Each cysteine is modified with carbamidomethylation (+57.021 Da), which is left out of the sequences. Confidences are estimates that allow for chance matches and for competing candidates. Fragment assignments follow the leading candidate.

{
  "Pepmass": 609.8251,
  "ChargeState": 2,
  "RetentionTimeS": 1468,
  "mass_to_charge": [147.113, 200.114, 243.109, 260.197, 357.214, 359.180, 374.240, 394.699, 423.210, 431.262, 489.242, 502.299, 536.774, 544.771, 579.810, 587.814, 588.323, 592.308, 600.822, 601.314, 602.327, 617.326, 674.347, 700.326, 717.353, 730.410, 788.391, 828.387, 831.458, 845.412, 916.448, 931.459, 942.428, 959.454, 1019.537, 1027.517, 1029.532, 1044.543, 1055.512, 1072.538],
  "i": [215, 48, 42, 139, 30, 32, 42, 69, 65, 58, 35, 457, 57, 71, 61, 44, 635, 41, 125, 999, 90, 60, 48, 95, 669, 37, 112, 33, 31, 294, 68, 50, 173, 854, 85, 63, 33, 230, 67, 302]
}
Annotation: 147.113 y1 +K; 260.197 y2 +I; 374.240 y3 +N; 431.262 y4 +G; 502.299 y5 +A; 617.326 y6 +D; 730.410 y7 +L; 831.458 y8 +T; 1019.537 y10 +ST; 200.114 b1 +(carb)-R; 489.242 b4 +STT; 602.327 b5 +L; 717.353 b6 +D; 359.180 b6^2; 788.391 b7 +A; 394.699 b7^2; 845.412 b8 +G; 423.210 b8^2; 959.454 b9 +N; 1072.538 b10 +I; 536.774 b10^2; 357.214 y3-NH3; 700.326 b6-NH3; 828.387 b8-NH3; 942.428 b9-NH3; 1055.512 b10-NH3; 931.459 a9; 1044.543 a10; 600.822 prec-H2O^2; 601.314 prec-NH3^2; 243.109 internal-AGN
Candidate: (carb)-RSTTLDAGNIK [75%]

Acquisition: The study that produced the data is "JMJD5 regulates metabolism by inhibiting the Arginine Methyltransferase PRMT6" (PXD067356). Species listed for the study: Homo sapiens and Mus musculus. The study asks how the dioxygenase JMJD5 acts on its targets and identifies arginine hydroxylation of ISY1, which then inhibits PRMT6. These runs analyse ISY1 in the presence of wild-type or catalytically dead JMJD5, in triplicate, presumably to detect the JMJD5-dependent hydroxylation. Recorded for this sample: genotype: JMJD5 catalytically dead mutant. Peptides were generated by digestion with trypsin. Precursors were fragmented using HCD; instrument: Orbitrap Fusion Lumos.